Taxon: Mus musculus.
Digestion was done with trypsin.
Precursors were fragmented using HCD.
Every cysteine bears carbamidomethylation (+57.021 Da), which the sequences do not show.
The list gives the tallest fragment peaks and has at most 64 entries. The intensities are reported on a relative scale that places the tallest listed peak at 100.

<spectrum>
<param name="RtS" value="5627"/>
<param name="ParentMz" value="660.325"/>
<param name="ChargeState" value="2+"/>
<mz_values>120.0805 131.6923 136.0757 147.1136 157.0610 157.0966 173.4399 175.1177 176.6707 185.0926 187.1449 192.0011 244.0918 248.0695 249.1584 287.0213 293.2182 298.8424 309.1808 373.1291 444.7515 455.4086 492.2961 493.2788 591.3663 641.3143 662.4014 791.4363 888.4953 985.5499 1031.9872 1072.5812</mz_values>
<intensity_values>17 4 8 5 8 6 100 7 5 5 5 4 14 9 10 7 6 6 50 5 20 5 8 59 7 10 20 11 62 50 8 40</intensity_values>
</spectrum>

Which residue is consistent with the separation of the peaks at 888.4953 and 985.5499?
The spacing comes out at 97.0546. That corresponds to proline (P), residue mass 97.0528.

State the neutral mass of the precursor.
Taking the proton mass 1.00728 off the m/z and then multiplying by 2 gives 1318.635 Da.

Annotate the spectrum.
y1 +R: 175.1177
y4 +FLG: 492.2961
y5 +V: 591.3663
y6 +A: 662.4014
y7 +E: 791.4363
y8 +P: 888.4953
y8^2: 444.7515
y9 +P: 985.5499
y9^2: 493.2788
y10 +S: 1072.5812
b2 +SC: 248.0695
int. SP-CO: 157.0966
int. SP: 185.0926
imm F: 120.0805

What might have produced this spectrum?
SCSPPEAVFLGR
Reliability: very high, 99%

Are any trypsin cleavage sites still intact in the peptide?
Count: 0.

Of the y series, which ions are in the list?
y1, y4, y5, y6, y7, y8, y9 and y10.